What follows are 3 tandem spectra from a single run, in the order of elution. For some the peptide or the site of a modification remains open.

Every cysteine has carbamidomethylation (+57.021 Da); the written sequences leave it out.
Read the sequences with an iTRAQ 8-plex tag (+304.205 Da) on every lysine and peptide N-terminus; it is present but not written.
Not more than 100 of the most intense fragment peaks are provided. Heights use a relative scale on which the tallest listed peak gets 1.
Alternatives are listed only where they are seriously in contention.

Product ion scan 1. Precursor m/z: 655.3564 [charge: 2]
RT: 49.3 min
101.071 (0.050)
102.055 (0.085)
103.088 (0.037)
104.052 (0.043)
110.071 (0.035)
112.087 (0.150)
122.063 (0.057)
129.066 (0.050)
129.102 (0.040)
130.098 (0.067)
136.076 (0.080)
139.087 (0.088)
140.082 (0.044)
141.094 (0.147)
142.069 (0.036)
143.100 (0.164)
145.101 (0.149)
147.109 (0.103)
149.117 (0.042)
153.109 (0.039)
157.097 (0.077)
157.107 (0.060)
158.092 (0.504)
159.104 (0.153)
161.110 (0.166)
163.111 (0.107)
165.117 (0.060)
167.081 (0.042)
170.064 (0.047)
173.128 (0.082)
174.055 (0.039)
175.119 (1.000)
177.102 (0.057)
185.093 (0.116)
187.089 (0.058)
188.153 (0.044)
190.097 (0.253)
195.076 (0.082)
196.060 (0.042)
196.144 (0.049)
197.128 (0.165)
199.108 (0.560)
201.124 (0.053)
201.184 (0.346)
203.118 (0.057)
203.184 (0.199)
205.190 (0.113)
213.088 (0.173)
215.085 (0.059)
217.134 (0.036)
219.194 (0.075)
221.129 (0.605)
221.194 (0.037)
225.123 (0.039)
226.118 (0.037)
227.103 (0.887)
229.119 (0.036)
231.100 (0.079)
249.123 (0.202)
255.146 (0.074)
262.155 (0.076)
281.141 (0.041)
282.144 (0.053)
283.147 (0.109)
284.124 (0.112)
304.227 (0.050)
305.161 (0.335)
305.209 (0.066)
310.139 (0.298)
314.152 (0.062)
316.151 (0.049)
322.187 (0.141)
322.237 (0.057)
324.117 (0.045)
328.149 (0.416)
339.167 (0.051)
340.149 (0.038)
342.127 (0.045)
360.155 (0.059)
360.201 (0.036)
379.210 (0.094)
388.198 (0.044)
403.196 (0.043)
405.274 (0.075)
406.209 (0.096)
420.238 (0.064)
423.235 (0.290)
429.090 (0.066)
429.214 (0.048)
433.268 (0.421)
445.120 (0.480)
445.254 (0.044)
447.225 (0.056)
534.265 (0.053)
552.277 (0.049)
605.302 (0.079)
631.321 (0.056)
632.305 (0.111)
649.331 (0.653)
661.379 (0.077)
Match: QIDPETFR (confidence 0.95)
Peaks accounted for: {"101.071": "imm. Q", "102.055": "imm. E", "112.087": "imm. R-NH3", "157.107": "y1-H2O", "158.092": "y1-NH3", "175.119": "y1", "305.161": "y2-NH3", "305.209": "cleaved tag", "310.139": "PET-H2O internal", "322.187": "y2", "324.117": "DPE-H2O internal", "328.149": "PET internal", "342.127": "DPE internal", "405.274": "a1", "406.209": "y3-NH3", "423.235": "y3", "433.268": "b1", "534.265": "y4-H2O", "552.277": "y4", "631.321": "y5-H2O", "632.305": "y5-NH3", "649.331": "y5", "661.379": "b3"}

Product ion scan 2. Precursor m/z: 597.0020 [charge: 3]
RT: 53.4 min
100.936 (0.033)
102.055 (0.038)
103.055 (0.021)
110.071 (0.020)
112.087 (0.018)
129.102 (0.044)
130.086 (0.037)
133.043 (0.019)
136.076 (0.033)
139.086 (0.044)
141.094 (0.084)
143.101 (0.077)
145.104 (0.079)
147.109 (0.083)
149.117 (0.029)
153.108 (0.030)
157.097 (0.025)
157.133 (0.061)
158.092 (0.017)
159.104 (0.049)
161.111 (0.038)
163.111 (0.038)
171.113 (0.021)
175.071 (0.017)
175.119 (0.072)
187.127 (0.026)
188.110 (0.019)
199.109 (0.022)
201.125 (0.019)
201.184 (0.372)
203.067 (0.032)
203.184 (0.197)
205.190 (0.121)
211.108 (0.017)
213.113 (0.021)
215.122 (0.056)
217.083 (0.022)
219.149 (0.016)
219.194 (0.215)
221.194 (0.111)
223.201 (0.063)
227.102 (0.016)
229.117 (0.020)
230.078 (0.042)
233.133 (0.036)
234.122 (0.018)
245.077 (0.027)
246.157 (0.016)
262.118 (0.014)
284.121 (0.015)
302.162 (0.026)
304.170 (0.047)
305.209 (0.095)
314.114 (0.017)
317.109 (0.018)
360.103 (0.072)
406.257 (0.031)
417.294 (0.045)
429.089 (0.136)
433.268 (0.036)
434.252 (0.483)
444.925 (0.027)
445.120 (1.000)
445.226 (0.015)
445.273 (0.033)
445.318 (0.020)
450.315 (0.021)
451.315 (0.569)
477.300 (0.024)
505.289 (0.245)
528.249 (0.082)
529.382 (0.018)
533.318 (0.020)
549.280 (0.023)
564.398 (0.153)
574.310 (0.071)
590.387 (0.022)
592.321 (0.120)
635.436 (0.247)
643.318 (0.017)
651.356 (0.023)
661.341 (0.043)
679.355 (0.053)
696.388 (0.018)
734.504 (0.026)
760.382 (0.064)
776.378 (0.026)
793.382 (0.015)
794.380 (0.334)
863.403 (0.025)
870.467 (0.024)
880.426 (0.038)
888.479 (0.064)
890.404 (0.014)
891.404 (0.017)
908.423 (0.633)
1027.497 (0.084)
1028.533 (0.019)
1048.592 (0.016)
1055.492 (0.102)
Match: EASSDNFVAIK (confidence 0.99)
Peaks accounted for: {"102.055": "imm. E", "171.113": "VA internal", "175.071": "SS internal", "203.067": "SD internal", "230.078": "DN internal", "234.122": "NF-CO internal", "262.118": "NF internal", "305.209": "cleaved tag", "317.109": "SDN internal", "406.257": "a1", "434.252": "b1", "451.315": "y1", "477.300": "a2", "505.289": "b2", "564.398": "y2", "574.310": "b3-H2O", "592.321": "b3", "635.436": "y3", "651.356": "a4", "661.341": "b4-H2O", "679.355": "b4", "734.504": "y4", "794.380": "b5", "880.426": "a6", "890.404": "b6-H2O", "891.404": "b6-NH3", "908.423": "b6", "1027.497": "a7", "1055.492": "b7"}

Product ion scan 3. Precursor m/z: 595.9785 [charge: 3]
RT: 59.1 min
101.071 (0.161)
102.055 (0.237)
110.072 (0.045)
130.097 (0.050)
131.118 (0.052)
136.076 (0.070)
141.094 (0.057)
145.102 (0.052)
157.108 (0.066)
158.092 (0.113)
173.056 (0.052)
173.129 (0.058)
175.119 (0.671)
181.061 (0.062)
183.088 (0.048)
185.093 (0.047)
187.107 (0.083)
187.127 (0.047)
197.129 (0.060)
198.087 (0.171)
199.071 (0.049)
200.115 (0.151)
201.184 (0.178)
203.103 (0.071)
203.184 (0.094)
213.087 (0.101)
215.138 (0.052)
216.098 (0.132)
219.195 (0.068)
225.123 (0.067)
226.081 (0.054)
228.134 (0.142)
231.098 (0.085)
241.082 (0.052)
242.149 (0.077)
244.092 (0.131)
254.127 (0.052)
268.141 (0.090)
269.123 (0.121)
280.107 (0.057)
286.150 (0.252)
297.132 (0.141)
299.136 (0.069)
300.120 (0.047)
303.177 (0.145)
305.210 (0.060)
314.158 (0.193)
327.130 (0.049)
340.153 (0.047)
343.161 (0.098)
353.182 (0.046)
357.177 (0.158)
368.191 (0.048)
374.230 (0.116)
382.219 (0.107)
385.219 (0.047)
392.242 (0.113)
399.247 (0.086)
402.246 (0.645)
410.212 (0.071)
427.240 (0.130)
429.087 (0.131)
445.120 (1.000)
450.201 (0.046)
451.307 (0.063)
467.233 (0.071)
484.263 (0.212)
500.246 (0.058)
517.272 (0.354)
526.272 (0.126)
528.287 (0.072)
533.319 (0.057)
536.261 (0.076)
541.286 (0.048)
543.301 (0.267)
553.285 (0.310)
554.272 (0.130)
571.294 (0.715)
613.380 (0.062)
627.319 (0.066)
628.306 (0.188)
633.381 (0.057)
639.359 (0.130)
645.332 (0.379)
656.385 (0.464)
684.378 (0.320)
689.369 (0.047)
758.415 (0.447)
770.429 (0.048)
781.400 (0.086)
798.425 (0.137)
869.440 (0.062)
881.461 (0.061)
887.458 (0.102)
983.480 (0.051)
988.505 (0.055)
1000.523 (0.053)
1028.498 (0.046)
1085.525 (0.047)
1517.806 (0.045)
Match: unknown

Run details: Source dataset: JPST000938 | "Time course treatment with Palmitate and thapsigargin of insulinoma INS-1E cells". Sample source (organism): Rattus rattus. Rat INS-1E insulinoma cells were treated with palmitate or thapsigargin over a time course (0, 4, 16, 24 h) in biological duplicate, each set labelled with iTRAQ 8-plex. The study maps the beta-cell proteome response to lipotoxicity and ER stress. Recorded for this sample: material: INS-1E insulinoma cells; strain: INS-1E. The protein sample was treated with trypsin for digestion. Spectra were recorded on LTQ Orbitrap Velos using HCD fragmentation.